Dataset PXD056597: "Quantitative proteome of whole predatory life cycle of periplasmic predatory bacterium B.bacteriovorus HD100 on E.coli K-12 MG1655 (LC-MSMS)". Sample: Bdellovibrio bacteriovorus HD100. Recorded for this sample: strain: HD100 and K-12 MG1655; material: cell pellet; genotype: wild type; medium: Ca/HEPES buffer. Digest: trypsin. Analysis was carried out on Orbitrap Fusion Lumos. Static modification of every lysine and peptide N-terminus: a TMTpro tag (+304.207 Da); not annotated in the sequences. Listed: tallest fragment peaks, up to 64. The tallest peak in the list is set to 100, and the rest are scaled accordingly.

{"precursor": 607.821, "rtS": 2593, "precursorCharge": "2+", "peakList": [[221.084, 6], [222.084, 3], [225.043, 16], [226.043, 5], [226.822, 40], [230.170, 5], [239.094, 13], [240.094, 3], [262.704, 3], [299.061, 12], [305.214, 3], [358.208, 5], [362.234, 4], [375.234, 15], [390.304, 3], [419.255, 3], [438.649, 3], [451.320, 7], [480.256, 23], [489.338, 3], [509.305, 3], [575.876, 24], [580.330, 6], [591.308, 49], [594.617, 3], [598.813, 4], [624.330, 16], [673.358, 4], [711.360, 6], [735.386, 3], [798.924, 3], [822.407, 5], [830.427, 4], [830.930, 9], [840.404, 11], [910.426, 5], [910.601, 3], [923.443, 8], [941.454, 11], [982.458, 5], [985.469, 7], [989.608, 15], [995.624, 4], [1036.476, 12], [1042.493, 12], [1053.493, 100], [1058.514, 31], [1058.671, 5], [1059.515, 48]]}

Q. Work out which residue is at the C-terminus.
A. Arginine (R)

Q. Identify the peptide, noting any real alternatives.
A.
#1 GFDSETVR, probability 99%

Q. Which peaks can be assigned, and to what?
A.
| m/z | ion |
|---|---|
| 591.31 | y5 |
| 624.33 | b3 |
| 375.23 | y3 |
| 840.40 | b5 |
| 941.45 | b6 |
| 923.44 | b6-H2O |
| 711.36 | b4 |
| 358.21 | y3-NH3 |
| 598.81 | precursor-H2O++ |
| 362.23 | b1 |
| 305.21 | tag ion |
| 509.31 | b2 |

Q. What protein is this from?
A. Regulatory protein RecX (recX, Q6MQG6), residues 122 to 129.

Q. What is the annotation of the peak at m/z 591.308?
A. At m/z 591.308 the ion is y5, which denotes the last 5 residues (SETVR), charge 1+.

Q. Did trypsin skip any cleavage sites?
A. None were missed.

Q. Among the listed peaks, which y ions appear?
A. y3 and y5.